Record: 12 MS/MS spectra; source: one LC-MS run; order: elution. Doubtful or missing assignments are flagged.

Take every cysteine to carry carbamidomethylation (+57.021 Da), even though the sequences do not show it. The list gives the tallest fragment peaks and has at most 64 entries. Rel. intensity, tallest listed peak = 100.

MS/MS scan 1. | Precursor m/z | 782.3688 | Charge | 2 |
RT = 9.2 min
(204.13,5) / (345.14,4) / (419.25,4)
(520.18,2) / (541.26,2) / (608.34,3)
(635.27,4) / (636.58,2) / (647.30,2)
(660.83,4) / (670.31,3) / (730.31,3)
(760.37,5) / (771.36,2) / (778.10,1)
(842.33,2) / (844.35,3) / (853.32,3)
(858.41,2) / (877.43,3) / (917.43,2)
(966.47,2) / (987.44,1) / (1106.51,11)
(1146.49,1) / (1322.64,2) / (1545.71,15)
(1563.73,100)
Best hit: ENTLTETQNDDRK
Estimated confidence: 0.90
PTMs: none
Protein: Uncharacterized protein (SAMN05444388_10780, A0A1M5QMV8)
Ions assigned:
345.14 → b3
541.26 → b5-H2O
647.30 → y5
660.83 → y11^2
670.31 → b6-H2O
771.36 → b7-H2O
858.41 → y7-H2O
917.43 → b8
987.44 → y8-H2O
1106.51 → y9
1146.49 → b10
1563.73 → precursor

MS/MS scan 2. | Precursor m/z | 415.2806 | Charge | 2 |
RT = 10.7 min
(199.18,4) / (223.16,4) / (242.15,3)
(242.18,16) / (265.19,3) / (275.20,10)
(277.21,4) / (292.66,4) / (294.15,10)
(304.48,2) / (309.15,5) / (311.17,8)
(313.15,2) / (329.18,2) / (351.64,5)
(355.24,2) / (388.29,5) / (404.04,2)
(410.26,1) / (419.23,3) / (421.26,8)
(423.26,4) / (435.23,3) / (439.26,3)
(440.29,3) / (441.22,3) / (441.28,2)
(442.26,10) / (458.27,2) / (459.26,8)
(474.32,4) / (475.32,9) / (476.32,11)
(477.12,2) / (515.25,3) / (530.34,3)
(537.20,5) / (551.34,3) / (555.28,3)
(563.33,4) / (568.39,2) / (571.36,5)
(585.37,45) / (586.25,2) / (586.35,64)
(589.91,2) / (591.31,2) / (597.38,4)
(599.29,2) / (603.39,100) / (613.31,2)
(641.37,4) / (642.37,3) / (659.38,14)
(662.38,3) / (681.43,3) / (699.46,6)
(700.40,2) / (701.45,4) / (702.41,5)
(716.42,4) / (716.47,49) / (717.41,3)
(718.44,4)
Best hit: IIQSLKK
Estimated confidence: 0.80
Other possibilities: LLQSIKK 0.15
Ions assigned (first sequence):
199.18 → a2
242.15 → int. IQ
242.18 → int. LK
275.20 → y2
355.24 → b3
388.29 → y3
442.26 → b4
475.32 → y4
585.37 → y5-H2O
586.35 → y5-NH3
603.39 → y5
716.47 → y6

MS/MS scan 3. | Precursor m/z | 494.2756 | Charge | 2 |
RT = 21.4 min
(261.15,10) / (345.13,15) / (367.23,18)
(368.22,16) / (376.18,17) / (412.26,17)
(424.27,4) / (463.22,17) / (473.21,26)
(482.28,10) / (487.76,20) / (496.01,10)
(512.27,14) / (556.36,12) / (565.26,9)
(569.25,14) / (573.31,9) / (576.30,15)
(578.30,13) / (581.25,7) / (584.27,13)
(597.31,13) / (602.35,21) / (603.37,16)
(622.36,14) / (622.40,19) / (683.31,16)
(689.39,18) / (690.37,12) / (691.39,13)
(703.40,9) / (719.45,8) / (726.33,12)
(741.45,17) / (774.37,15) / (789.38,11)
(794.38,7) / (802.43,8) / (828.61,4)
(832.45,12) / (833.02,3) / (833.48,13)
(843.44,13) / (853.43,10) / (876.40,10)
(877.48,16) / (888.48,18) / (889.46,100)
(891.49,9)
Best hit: VAQLISDNK
Estimated confidence: 0.90
PTMs: none
Ions assigned:
261.15 → y2
376.18 → y3
412.26 → b4
576.30 → y5
689.39 → y6
888.48 → y8

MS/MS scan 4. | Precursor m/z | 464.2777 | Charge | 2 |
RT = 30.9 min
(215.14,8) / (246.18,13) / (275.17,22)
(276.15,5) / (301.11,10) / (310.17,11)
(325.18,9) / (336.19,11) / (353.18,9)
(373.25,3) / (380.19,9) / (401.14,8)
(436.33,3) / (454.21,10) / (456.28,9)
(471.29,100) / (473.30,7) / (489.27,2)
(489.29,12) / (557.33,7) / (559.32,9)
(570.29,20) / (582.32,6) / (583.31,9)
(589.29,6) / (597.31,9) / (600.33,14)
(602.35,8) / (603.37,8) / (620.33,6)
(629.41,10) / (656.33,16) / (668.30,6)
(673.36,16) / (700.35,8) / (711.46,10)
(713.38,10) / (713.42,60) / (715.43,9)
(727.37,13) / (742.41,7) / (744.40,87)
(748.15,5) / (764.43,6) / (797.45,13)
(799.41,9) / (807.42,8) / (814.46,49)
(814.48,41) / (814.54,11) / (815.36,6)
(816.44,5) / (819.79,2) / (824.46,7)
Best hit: ITIEPVQK
Estimated confidence: 0.99
PTMs: none
Ions assigned:
215.14 → b2
275.17 → y2
325.18 → int. PVQ
471.29 → y4
582.32 → y5-H2O
583.31 → y5-NH3
600.33 → y5
713.42 → y6
814.46 → y7

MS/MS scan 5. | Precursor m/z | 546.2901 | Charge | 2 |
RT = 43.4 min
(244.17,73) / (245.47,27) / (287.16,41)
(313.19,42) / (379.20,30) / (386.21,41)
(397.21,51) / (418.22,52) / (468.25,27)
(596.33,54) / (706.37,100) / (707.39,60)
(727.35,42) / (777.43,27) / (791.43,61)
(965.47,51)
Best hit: SGGLAPLGEYK
Estimated confidence: 0.90
PTMs: none
Protein: UvrABC system protein A (SAMN05444388_11426, A0A1M5UK94)
Ions assigned:
386.21 → b5
596.33 → b7
706.37 → y6
777.43 → y7

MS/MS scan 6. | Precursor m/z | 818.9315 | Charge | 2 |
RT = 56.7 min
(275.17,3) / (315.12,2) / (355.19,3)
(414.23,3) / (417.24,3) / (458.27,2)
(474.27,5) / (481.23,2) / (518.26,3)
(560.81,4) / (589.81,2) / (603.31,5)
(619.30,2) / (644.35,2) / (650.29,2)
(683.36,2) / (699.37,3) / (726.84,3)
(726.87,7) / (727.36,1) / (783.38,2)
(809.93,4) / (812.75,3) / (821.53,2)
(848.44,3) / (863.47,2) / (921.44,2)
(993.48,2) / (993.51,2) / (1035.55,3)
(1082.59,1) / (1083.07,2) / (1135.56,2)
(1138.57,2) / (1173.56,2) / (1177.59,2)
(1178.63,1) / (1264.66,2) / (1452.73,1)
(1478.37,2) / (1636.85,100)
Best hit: AISTSGKEFLEGIER
Estimated confidence: 0.99
PTMs: none
Protein: DNA mismatch repair protein MutS (mutS, A5FJ63)
Ions assigned:
355.19 → b4-H2O
417.24 → y3
474.27 → y4
560.81 → y9^2
603.31 → y5
683.36 → y12^2
699.37 → y6-NH3
726.87 → y13^2
809.93 → precursor-H2O^2
863.47 → y7
1264.66 → y11
1452.73 → y13
1636.85 → precursor

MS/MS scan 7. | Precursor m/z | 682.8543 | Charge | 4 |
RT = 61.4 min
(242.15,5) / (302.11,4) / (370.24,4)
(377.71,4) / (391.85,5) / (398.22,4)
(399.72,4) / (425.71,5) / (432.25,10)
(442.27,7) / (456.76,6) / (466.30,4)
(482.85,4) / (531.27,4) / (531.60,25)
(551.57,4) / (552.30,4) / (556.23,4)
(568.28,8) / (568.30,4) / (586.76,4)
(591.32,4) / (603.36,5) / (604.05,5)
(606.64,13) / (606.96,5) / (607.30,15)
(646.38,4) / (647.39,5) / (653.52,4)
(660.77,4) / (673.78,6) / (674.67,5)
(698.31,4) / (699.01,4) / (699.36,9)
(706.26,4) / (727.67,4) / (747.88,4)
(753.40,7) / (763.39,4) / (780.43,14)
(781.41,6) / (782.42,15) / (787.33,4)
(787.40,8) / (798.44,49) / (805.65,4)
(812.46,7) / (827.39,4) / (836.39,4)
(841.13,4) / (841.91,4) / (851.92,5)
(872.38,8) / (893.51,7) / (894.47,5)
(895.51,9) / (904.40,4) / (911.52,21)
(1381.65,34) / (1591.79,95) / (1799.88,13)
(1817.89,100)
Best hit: QKLVDDVIPEPLGGAHYDRETTFK
Estimated confidence: 0.90
PTMs: none
Protein: Acetyl-coenzyme A carboxylase carboxyl transferase subunit alpha (accA, A5FNY7)
Ions assigned:
370.24 → b3
399.72 → b7^2
531.27 → y14^3
606.64 → y16^3
607.30 → y5-H2O
699.36 → b6
747.88 → y13^2
780.43 → b7-H2O
781.41 → y6
787.40 → y14-H2O^2
798.44 → b7
851.92 → y15-H2O^2
893.51 → b8-H2O
911.52 → b8
1381.65 → y12
1591.79 → y14
1799.88 → y16-H2O
1817.89 → y16

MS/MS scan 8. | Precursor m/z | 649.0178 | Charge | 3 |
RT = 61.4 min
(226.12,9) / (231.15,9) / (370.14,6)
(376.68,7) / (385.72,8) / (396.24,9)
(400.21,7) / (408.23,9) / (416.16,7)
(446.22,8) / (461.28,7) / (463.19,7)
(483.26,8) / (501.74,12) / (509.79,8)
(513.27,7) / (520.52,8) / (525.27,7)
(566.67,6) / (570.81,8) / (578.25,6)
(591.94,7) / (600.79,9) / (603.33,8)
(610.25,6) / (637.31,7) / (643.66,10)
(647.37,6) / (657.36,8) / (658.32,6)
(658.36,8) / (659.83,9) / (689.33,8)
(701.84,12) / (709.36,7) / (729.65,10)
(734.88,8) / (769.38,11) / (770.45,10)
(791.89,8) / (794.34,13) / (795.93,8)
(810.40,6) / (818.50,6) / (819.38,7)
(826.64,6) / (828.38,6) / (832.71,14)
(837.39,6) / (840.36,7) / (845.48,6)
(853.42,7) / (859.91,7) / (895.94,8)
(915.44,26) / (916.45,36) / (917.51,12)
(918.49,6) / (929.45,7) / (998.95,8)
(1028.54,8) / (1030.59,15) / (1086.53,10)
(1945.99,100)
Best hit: LKENTAIFLPENGLEEK
Estimated confidence: 0.90
PTMs: none
Protein: Tyrosine--tRNA ligase (SAMN05444388_104199, A0A1M5MKE5)
Ions assigned:
385.72 → b7^2
657.36 → b6
689.33 → y6
770.45 → b7
915.44 → y8
917.51 → b8
1028.54 → y9
1030.59 → b9

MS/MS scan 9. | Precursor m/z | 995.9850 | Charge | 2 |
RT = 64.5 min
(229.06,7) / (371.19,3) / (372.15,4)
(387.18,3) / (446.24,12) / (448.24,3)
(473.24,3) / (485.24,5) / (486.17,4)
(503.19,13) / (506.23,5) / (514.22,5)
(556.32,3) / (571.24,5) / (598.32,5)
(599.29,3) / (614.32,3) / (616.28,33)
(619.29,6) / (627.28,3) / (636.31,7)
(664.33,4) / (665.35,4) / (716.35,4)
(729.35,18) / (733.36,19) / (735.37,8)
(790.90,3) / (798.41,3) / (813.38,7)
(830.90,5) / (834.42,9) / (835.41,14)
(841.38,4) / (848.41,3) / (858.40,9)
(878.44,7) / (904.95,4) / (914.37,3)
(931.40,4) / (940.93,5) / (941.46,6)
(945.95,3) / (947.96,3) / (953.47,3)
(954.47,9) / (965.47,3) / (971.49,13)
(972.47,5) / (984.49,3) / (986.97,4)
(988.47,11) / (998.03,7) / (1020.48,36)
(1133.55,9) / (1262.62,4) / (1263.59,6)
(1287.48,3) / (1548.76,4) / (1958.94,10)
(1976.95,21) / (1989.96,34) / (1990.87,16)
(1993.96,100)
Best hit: MNQELIEIGETPYSNPR
Estimated confidence: 0.99
PTMs: none
Protein: DNA ligase (ligA, A5FE87)
Ions assigned:
229.06 → b2-NH3
372.15 → int. NQE
473.24 → y4
486.17 → b4-NH3
503.19 → b4
616.28 → b5
619.29 → y5-NH3
636.31 → y5
729.35 → b6
733.36 → y6
834.42 → y7
841.38 → b7-NH3
858.40 → b7
953.47 → b8-H2O
954.47 → b8-NH3
971.49 → b8
986.97 → precursor-H2O^2
1020.48 → y9
1133.55 → y10
1262.62 → y11

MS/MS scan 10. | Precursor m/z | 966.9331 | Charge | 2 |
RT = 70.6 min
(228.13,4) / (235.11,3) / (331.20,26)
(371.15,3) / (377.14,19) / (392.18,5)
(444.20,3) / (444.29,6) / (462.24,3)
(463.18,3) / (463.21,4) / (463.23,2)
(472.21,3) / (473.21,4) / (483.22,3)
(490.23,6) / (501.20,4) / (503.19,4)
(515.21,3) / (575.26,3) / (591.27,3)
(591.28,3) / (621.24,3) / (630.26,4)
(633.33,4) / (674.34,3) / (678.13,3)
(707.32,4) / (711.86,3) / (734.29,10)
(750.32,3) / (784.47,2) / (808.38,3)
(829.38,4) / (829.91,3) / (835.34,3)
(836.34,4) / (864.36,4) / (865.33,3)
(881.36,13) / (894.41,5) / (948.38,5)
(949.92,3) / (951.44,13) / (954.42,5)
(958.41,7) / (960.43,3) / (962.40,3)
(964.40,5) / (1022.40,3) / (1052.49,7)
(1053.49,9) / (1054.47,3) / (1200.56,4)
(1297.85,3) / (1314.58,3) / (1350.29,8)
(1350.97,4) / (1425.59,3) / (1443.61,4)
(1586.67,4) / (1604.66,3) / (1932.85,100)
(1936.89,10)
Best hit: FDNLEDFTGGYDDLPSK
Estimated confidence: 0.99
PTMs: none
Protein: Replicative DNA helicase (SAMN05444388_10320, A0A1M7E2D5)
Ions assigned:
235.11 → a2
331.20 → y3
377.14 → b3
444.29 → y4
473.21 → b4-NH3
490.23 → b4
591.28 → y11-H2O^2
674.34 → y6
734.29 → b6
881.36 → b7
894.41 → y8
951.44 → y9
958.41 → precursor-NH3^2
964.40 → b8-H2O
1022.40 → b9-NH3
1052.49 → y10
1314.58 → y12
1443.61 → y13
1932.85 → precursor

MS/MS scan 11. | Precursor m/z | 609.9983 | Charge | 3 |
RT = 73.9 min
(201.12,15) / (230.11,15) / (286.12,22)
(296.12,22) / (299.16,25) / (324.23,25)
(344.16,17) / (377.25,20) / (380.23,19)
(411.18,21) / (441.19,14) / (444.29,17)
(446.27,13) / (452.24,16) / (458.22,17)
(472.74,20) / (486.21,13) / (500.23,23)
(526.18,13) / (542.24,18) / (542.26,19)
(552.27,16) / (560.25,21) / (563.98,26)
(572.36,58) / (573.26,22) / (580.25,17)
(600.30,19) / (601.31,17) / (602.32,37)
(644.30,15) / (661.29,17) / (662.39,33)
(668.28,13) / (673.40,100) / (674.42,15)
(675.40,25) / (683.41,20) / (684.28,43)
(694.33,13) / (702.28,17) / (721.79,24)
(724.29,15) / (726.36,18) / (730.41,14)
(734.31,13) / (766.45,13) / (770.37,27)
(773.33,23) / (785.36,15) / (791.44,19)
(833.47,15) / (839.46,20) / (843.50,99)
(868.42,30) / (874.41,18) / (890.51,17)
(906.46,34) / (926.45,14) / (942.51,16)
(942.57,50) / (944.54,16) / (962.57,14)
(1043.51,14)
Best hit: LSEEDQLAVGITQGLVR
Estimated confidence: 0.90
PTMs: none
Protein: O-succinylhomoserine sulfhydrylase (metZ, A5FJU8)
Ions assigned:
441.19 → b4-H2O
444.29 → y4
486.21 → int. EDQL
572.36 → y5
673.40 → y6
684.28 → b6-H2O
702.28 → b6
843.50 → y8
868.42 → b8-H2O
942.57 → y9

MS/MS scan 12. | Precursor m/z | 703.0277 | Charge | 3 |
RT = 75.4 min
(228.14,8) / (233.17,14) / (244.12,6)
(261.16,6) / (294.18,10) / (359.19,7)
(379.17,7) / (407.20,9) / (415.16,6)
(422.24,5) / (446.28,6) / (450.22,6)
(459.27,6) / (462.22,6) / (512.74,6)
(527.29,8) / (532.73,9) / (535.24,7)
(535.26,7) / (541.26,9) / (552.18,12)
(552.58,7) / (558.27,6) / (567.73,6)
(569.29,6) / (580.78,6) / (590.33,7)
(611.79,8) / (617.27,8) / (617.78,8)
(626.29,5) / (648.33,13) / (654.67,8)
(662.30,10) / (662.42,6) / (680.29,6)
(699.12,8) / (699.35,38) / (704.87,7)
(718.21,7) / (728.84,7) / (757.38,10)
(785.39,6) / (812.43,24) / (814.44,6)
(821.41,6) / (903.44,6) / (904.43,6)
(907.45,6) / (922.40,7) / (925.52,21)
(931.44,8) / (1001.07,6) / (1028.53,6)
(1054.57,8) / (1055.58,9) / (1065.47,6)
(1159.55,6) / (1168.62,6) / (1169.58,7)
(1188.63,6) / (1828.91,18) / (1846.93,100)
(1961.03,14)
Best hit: FLSGEYDKIELIYNQFK
Estimated confidence: 0.90
PTMs: none
Protein: ATP synthase gamma chain (atpG, A5FL19)
Ions assigned:
233.17 → a2
261.16 → b2
294.18 → y2
407.20 → int. YDK
422.24 → y3
648.33 → b11^2
699.35 → y5
704.87 → b12^2
812.43 → y6
907.45 → b15^2
925.52 → y7
1054.57 → y8
1055.58 → y8 M+1
1828.91 → y15-H2O
1846.93 → y15

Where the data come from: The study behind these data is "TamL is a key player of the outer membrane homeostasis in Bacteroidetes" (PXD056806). The sample under study is from Flavobacterium johnsoniae. Sample details: medium: CYE medium. The peptides result from digestion with trypsin. Measurements were performed with timsTOF Pro as the instrument.